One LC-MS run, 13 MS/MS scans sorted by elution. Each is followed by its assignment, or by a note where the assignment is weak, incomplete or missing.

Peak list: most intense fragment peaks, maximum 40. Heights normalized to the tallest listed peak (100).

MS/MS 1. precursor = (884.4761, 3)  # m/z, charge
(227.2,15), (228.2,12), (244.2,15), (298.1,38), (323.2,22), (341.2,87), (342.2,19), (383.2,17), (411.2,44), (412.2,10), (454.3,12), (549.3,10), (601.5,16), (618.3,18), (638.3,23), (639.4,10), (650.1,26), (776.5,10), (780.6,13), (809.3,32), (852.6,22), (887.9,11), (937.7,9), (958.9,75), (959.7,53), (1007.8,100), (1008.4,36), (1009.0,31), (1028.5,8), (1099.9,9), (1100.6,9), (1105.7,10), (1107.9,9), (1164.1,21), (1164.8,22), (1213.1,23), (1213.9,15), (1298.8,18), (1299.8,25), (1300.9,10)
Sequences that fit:
1) KVPEAIPPKPES[+79.9663]PPPEVPEVLPPK (prob. 85%)
Explained peaks: y2 (244.2), y3 (341.2), y12 (1298.8), y12^2 (650.1), y17^2 (958.9), y18^2 (1007.8), y21^2 (1164.1), b6 (638.3), b15^3 (549.3), y2-NH3 (227.2), y3-H2O (323.2), b4 or y4 (454.3), y11^2 or y16-H2O^3 (601.5), y21^3 or y22-H3PO4^3 (776.5), b16^2 or b17-H3PO4^2 (887.9), y20^2 or b20^2 (1099.9), y22^2 or y23-H3PO4^2 (1213.1), b6 M+1 (639.4)

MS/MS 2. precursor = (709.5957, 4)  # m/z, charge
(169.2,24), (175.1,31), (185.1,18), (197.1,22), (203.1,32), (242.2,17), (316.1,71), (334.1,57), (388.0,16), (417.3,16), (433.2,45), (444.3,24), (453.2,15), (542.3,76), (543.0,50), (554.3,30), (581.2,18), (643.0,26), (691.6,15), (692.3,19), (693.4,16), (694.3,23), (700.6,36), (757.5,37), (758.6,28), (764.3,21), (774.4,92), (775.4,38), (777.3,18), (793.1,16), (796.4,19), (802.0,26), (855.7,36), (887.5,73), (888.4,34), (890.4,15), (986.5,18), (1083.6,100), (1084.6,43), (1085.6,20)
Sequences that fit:
1) DSMVIQWHEPVNN[+0.9840]GGSPVIGYHLER (prob. 90%)
Explained peaks: y1 (175.1), y3 (417.3), y4 (554.3), y6 (774.4), y6^2 (388.0), y7 (887.5), y7^2 (444.3), y8 (986.5), y9 (1083.6), y9^2 (542.3), y12^2 (643.0), y13^2 (700.6), y14^2 (757.5), y16^2 (855.7), y20^3 (764.3), y21^3 (802.0), b2 (203.1), b3 (334.1), b4 (433.2), y13-H2O^2 (691.6), b2-H2O (185.1), b3-H2O (316.1), y6 M+1 (775.4), y7 M+1 (888.4), y9 M+1 (1084.6)

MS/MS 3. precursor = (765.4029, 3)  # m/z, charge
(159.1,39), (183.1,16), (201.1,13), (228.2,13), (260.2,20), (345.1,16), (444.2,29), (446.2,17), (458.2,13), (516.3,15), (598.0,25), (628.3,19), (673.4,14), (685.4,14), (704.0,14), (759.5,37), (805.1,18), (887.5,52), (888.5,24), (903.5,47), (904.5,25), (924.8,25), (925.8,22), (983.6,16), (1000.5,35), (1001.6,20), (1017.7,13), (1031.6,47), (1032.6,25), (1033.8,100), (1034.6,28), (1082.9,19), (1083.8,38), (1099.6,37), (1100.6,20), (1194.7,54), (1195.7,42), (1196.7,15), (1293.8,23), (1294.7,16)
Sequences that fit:
1) KVTDQISDIVYKDDLNWLK with an M+1 precursor (prob. 55%)
2) KVTDQ[+0.9840]ISDIVYKDDLNWLK (prob. 25%)
Explained peaks for the first candidate: y2 (260.2), y3 (446.2), y5 (673.4), y7 (903.5), y8 (1031.6), y8^2 (516.3), y9 (1194.7), y9^2 (598.0), y10 (1293.8), y11^2 (704.0), y13^2 (805.1), y17^2 (1033.8), b2 (228.2), b6 (685.4), b8 (887.5), b9 (1000.5), b10 (1099.6), b16^2 (924.8), b17^2 (1017.7), b4 or b8^2 (444.2), immonium W (159.1), b8 M+1 (888.5), y7 M+1 (904.5), b9 M+1 (1001.6), y8 M+1 (1032.6), b10 M+1 (1100.6), y9 M+1 (1195.7), y10 M+1 (1294.7)

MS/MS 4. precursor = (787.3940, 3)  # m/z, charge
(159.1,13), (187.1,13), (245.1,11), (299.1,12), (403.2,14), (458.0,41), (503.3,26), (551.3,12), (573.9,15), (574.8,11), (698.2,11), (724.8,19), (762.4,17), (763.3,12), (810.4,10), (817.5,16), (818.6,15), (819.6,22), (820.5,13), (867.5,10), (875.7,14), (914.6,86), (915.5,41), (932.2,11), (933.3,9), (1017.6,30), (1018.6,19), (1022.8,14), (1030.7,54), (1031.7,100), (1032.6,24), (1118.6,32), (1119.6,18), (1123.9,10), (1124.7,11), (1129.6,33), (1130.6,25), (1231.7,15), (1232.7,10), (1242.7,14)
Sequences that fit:
1) MWNQHLGYVLTCPSNLGTGLR (prob. 90%)
Explained peaks: y5 (503.3), y8 (817.5), y9 (914.6), y9^2 (458.0), y10 (1017.6), y11 (1118.6), y12 (1231.7), b6 (810.4), b7 (867.5), b9 (1129.6), b10 (1242.7), immonium W (159.1), y9 M+1 (915.5), y10 M+1 (1018.6), y11 M+1 (1119.6), b9 M+1 (1130.6), y12 M+1 (1232.7)

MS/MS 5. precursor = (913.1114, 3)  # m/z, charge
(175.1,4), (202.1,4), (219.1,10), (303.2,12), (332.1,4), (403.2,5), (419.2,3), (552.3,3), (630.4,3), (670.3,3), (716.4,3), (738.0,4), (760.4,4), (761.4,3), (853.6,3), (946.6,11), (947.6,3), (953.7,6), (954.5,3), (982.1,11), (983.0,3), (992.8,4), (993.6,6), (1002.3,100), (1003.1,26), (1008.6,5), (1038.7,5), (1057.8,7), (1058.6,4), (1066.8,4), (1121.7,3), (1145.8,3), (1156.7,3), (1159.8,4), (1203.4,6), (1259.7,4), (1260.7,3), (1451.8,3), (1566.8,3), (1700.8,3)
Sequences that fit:
1) AM[+15.9949]LSWEPPLEDGGSEITNYIVDKR with an M+1 precursor (prob. 90%)
Explained peaks: y1 (175.1), y2 (303.2), y5 (630.4), y8 (1008.6), y9 (1121.7), y13 (1451.8), y14 (1566.8), y17^2 (953.7), y18^2 (1002.3), y20^2 (1159.8), y22^2 (1259.7), b2 (219.1), b3 (332.1), b4 (419.2), b6-H2O (716.4)

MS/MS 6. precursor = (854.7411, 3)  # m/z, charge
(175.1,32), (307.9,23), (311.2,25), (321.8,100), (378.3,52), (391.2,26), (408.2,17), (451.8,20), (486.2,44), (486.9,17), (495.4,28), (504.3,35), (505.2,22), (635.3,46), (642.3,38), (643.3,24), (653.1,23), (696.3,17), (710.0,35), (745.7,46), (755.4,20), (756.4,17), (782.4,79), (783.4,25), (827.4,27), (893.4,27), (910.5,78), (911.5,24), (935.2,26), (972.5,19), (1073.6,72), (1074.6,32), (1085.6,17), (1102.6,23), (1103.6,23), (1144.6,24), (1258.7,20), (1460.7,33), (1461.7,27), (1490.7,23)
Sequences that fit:
1) QE[-18.0106]APPHIFSISDNAYQFMLTDR (prob. 55%)
2) QEAPPHIFS[-18.0106]ISDNAYQFMLTDR (prob. 20%)
Explained peaks for the first candidate: y1 (175.1), y3 (391.2), y4 (504.3), y5 (635.3), y6 (782.4), y7 (910.5), y8 (1073.6), y9 (1144.6), y10 (1258.7), y12 (1460.7), b3 (311.2), b4 (408.2), b6 (642.3), b6^2 (321.8), b7 (755.4), b7^2 (378.3), b8^2 (451.8), b9^2 (495.4), b10 (1102.6), b12^2 (653.1), b13^2 (710.0), b14^2 (745.7), b15^2 (827.4), y7-NH3 (893.4), b9-NH3 (972.5), b10-NH3 (1085.6), y6 M+1 (783.4), y7 M+1 (911.5), y8 M+1 (1074.6), y12 M+1 (1461.7)

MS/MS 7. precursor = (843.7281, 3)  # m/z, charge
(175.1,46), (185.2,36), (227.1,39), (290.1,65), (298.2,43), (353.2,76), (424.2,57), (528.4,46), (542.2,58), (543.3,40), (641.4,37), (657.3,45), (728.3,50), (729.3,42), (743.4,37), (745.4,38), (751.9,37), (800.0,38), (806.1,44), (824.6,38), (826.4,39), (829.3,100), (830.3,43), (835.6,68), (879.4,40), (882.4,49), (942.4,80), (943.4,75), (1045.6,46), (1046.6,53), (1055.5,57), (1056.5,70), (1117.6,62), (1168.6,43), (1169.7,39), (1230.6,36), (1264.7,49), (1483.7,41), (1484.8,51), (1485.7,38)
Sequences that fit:
1) LPEADDIQ[+0.9840]YPSMLLLTADHDDR (prob. 15%)
2) LPEADDIQYPSMLLLTADHDDR with an M+1 precursor (prob. 15%)
Explained peaks for the first candidate: y1 (175.1), y2 (290.1), y4 (542.2), y5 (657.3), y6 (728.3), y7 (829.3), y8 (942.4), y9 (1055.5), y9^2 (528.4), y10 (1168.6), y13 (1483.7), y21^3 (806.1), b6 (641.4), b11 (1230.6), y7 M+1 (830.3), y10 M+1 (1169.7)

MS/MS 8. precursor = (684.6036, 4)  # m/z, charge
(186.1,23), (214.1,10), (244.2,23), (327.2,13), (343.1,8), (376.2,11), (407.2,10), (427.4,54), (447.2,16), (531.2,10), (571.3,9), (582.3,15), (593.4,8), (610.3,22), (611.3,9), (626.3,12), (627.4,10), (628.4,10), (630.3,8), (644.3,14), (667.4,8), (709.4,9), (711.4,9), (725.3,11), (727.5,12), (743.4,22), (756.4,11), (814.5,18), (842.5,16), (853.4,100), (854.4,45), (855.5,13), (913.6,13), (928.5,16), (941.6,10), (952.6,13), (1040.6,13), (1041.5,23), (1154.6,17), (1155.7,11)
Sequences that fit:
1) TADQDLVVDVGKPLTMVVPYDAYPK with an M+1 precursor (prob. 90%)
Explained peaks: y2 (244.2), y3 (407.2), y5 (593.4), y6 (756.4), y7 (853.4), y7^2 (427.4), y8 (952.6), b5 (531.2), b6 (644.3), b7 (743.4), b18^2 (941.6), b6-H2O (626.3), b7-H2O (725.3), b8 or b16^2 (842.5), y7 M+1 (854.4)

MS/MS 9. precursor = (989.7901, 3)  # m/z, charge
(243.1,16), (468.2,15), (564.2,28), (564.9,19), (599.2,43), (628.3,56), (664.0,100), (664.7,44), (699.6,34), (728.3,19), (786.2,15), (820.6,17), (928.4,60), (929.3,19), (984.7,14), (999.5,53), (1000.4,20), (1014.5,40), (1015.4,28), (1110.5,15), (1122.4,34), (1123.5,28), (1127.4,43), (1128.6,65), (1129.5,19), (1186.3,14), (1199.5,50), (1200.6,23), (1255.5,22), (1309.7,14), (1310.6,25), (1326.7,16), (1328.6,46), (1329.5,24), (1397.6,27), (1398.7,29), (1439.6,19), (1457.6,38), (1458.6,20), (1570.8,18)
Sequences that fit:
1) Q[+0.9840]LDHEKSELQTSLEEAEASLEHEEGK (prob. 85%)
Explained peaks: y5 (599.2), y6 (728.3), y8 (928.4), y9 (999.5), y10 (1128.6), y10^2 (564.9), y11 (1199.5), y12 (1328.6), y13 (1457.6), y14 (1570.8), y14^2 (786.2), b2 (243.1), b11 (1310.6), b12 (1397.6), b12^2 (699.6), y10-H2O (1110.5), y13-H2O (1439.6), b14^2 or y15-H2O^2 (820.6), y8 M+1 (929.3), y10 M+1 (1129.5), y11 M+1 (1200.6), y12 M+1 (1329.5), b12 M+1 (1398.7), y13 M+1 (1458.6)

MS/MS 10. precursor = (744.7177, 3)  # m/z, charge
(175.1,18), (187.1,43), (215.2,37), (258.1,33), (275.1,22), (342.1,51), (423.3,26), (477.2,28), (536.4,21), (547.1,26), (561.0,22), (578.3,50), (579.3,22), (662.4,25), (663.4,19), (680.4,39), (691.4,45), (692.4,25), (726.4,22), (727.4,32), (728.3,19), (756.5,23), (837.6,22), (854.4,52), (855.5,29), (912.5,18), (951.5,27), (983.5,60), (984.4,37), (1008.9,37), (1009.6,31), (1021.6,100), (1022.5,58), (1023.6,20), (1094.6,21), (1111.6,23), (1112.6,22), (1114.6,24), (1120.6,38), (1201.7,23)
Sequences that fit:
1) VPLILGSPEDVQ[+0.9840]EYLTCVQK (prob. 55%)
2) VPLILGSPEDVQEYLTCVQK with an M+1 precursor (prob. 20%)
Explained peaks for the first candidate: y2 (275.1), y4 (477.2), y5 (578.3), y6 (691.4), y7 (854.4), y8 (983.5), b4 (423.3), b5 (536.4), b7 (680.4), b10 (1021.6), b11 (1120.6), b11^2 (561.0), y9-H2O (1094.6), b7-H2O (662.4), y5 M+1 (579.3), y6 M+1 (692.4), y7 M+1 (855.5), y8 M+1 (984.4), b10 M+1 (1022.5)

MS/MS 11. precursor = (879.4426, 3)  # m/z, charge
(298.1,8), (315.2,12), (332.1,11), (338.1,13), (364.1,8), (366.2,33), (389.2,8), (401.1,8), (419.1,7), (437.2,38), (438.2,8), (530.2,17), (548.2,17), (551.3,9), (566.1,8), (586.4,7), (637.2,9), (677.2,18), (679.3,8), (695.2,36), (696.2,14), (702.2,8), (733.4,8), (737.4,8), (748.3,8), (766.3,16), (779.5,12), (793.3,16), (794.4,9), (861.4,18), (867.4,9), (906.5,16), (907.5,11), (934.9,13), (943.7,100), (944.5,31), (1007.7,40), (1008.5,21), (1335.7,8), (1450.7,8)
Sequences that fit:
1) C[+47.9847]TLAWKPPLQDGGSDIINYIVER (prob. 35%)
Explained peaks: y5 (679.3), y6 (793.3), y7 (906.5), y12 (1335.7), y13 (1450.7), y17^2 (943.7), y18^2 (1007.7), b3 (366.2), b4 (437.2), b9^2 (530.2), b4-H2O (419.1), b6-H2O (733.4), a3 (338.1), b4 M+1 (438.2), y6 M+1 (794.4), y7 M+1 (907.5)

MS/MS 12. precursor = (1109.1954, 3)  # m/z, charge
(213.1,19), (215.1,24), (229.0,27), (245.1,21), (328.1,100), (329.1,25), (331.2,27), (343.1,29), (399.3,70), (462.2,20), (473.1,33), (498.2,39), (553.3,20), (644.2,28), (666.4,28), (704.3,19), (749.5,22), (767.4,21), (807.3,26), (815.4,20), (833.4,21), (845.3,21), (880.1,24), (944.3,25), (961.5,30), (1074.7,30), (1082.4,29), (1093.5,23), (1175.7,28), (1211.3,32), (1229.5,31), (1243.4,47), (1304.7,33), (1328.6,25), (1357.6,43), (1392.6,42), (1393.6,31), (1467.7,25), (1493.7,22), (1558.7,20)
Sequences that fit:
1) QVLDN[-17.0265]LTMEKSDLEMQYETLQEELMALK (prob. 20%)
2) Q[-17.0265]VLDNLTMEKSDLEMQYETLQEELMALK (prob. 10%)
Explained peaks for the first candidate: y3 (331.2), y4 (462.2), y6 (704.3), y7 (833.4), y8 (961.5), y9 (1074.7), y10 (1175.7), y11 (1304.7), y12 (1467.7), y25^2 (1493.7), b5 (553.3), b6 (666.4), b7 (767.4), b12 (1357.6), y7-H2O (815.4)

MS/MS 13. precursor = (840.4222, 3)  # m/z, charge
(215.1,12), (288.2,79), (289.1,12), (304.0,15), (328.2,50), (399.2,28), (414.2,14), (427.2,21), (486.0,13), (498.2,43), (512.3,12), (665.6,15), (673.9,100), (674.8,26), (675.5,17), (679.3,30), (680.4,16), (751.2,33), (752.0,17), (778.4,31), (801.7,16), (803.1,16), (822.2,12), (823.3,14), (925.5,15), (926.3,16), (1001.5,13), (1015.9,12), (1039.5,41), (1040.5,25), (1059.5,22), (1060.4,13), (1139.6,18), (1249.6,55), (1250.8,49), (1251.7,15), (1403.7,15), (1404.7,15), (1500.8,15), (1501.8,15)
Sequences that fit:
1) APC[+31.9898]TVSVLDTPGPPINFVFEDIR (prob. 35%)
Explained peaks: y2 (288.2), y5 (679.3), y6 (778.4), y7 (925.5), y8 (1039.5), y10 (1249.6), y11^2 (673.9), y12 (1403.7), y13 (1500.8), y13^2 (751.2), y14^2 (801.7), b3 (304.0), b10-H2O (1001.5), b14-H2O^2 (675.5), y5 M+1 (680.4), y8 M+1 (1040.5), y10 M+1 (1250.8), y12 M+1 (1404.7), y13 M+1 (1501.8)

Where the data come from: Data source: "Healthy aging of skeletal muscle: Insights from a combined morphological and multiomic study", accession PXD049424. Material from Homo sapiens was analysed. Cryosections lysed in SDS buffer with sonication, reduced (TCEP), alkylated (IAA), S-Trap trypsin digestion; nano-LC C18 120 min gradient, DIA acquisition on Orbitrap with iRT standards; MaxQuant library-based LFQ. Recorded for this sample: material: skeletal muscle biopsy; clinical group: healthy (no neuromuscular disorder); extract: whole tissue protein lysate, tryptic digest. The digest was prepared with trypsin. Instrument = Orbitrap Fusion Lumos; fragmentation = HCD. Fragments were measured at unit resolution, so match them within 0.5 m/z.